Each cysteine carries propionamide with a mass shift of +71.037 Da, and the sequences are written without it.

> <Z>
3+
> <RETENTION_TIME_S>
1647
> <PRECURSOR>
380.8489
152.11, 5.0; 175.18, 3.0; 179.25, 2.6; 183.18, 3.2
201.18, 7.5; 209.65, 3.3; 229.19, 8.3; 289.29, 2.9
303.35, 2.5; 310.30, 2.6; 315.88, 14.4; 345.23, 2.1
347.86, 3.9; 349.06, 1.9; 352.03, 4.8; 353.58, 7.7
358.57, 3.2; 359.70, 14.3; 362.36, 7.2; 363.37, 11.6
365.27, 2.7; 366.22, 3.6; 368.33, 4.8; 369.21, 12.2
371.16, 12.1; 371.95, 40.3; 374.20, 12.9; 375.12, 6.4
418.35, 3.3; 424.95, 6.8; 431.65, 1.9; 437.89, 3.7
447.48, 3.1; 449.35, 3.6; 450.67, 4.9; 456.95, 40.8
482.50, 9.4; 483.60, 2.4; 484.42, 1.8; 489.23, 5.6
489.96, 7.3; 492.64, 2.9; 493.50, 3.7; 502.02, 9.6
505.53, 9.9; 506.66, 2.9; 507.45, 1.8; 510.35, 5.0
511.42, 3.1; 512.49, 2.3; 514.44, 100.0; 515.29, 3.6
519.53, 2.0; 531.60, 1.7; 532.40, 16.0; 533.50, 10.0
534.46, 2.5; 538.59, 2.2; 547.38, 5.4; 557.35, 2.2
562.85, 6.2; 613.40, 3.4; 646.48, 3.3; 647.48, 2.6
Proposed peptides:
- LDM[Oxidation]AFEDRK - 0.98
Modifications: oxidation on M3; Formula: C48H77N13O17S; Theoretical neutral mass: 1139.5281 Da; Mass error: -2.8 ppm; Intensity explained: 34%; Source protein: Hydantoinase (CD630_17180, X1W3M5); Position in protein: 338-346; Protein's organism: Clostridioides difficile; Neutral mass: 1139.525 Da; Stretches of unproven order: M3-F5, R8-K9
Fragment ions:
ion	m/z
y2	303.35
y3	418.35
y4	547.38
y7++	456.95
y8++	514.44
b2	229.19
y6-H2O++	374.20

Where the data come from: This one is from Clostridioides difficile 630. The proteins had been digested by trypsin. Mass spectrometer: LTQ Orbitrap Velos. Fragmentation method: CID. Fragment tolerance: 0.5 m/z.